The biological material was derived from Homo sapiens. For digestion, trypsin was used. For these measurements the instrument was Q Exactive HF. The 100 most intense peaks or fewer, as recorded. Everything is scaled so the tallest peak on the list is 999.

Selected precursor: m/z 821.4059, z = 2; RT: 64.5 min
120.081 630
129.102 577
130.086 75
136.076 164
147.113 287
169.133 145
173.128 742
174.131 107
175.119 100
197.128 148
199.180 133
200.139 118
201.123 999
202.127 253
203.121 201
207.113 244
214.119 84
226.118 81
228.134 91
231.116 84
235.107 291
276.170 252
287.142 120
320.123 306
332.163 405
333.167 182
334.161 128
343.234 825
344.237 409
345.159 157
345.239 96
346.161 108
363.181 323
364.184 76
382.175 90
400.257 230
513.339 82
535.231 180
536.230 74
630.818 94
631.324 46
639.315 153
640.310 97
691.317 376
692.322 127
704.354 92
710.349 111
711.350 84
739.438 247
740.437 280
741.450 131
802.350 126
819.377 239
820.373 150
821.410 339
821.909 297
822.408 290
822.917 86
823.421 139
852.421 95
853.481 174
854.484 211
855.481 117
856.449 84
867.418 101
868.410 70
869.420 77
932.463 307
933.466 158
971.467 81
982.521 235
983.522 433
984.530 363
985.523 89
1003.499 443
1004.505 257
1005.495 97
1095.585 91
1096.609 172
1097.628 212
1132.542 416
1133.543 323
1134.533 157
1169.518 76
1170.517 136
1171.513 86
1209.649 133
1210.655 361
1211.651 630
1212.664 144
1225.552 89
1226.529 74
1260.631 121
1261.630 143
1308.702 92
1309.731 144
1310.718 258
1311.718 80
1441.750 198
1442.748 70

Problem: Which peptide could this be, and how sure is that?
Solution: SFFKEALQGVGDMGR
Confidence in the match: very high

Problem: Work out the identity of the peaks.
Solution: 120.081 immonium F | 1003.499 y10+ | 1132.542 y11+ | 691.317 y7+ | 821.410 precursor++ | 1133.543 y11+ iso1 | 363.181 y3+ | 932.463 y9+ | 821.909 precursor++ iso1 | 235.107 b2+ | 822.408 precursor++ iso2 | 1004.505 y10+ iso1 | 207.113 a2+ | 819.377 y8+ | 535.231 y5+ | 933.466 y9+ iso1 | 639.315 b5+ | 820.373 y8+ iso1 | 1261.630 b12-H2O+ | 692.322 y7+ iso1 | 802.350 y8-NH3+ | 1260.631 y12+ | 710.349 b6+ | 175.119 y1+ | 640.310 b12++ | 630.818 y12++ | 704.354 y13++ | 382.175 b3+ | 822.917 precursor++ iso3 | 711.350 b6+ iso1 | 214.119 internal-GVG | 364.184 y3+ iso1 | 536.230 y5+ iso1 | 631.324 y12++ iso1

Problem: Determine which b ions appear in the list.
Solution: b2, b3, b5, b6 and b12.

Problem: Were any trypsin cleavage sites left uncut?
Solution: 1 missed, following K4.

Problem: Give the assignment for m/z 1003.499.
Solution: Peak at m/z 1003.499, assigned y10+: the last 10 residues (ALQGVGDMGR), charge 1+.